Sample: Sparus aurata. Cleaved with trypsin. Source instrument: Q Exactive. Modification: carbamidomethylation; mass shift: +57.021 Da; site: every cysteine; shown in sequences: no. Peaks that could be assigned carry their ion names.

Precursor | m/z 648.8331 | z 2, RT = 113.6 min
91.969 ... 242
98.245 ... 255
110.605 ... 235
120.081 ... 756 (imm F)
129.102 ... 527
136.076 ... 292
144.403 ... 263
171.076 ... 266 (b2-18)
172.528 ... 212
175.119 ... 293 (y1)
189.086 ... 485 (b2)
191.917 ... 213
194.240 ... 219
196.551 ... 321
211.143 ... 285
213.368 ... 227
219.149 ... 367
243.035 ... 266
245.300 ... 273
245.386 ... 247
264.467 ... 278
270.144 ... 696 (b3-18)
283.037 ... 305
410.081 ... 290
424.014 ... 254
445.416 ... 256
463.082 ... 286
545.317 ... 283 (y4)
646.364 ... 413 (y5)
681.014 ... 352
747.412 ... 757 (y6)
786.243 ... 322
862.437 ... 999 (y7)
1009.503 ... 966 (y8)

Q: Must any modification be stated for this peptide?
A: No, nothing to report.

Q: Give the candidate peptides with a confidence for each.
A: TSVFDTTLAWR - very strong, 99%

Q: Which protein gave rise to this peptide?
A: STEAP family member 4 (STEAP4, A0A671TTR3), residues 347 to 357.